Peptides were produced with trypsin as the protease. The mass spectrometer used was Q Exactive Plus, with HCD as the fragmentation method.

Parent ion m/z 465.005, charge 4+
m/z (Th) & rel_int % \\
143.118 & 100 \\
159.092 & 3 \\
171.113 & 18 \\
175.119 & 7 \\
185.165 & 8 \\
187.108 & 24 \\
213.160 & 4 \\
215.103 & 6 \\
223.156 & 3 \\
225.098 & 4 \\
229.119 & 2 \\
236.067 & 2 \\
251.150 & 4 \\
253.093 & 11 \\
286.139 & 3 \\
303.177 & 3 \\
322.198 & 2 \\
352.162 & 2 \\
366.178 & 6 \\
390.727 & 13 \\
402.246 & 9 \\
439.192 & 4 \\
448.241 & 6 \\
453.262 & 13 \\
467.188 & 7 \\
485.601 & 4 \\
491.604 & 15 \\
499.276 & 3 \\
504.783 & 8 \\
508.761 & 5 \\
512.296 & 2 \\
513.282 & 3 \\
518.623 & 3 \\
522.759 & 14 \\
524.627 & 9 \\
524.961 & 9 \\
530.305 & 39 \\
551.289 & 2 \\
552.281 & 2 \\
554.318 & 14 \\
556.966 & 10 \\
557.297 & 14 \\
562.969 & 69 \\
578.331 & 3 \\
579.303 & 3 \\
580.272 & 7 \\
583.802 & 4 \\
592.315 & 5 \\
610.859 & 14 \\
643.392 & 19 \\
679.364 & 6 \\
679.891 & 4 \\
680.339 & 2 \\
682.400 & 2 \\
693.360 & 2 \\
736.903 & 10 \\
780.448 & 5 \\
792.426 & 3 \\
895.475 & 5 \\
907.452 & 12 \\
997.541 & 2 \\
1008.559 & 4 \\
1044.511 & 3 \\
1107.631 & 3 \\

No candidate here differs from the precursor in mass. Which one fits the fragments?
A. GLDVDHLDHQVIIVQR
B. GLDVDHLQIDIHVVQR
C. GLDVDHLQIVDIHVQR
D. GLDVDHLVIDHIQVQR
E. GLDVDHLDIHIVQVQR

Answer: D
Totals of matched b and y ions: 13 for A, 13 for B, 13 for C, 22 for D and 14 for E.

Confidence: 99%
Identified fragments: 175.119 y1 | 303.177 y2 | 402.246 y3 | 530.305 y4 | 643.392 y5 | 322.198 y5^2 | 780.448 y6 | 390.727 y6^2 | 895.475 y7 | 448.241 y7^2 | 1008.559 y8 | 504.783 y8^2 | 1107.631 y9 | 554.318 y9^2 | 610.859 y10^2 | 453.262 y11^3 | 736.903 y12^2 | 491.604 y12^3 | 524.627 y13^3 | 562.969 y14^3 | 171.113 b2 | 286.139 b3 | 512.296 y4-H2O | 513.282 y4-NH3 | 143.118 a2 | 185.165 int LV-CO | 187.108 int DV-CO | 213.160 int LV | 215.103 int DV | 223.156 int HL-CO | 225.098 int DH-CO | 229.119 int LD | 251.150 int HL | 253.093 int DH | 352.162 int VDH | 366.178 int DHL | 467.188 int DVDH | 524.961 y13^3 isotope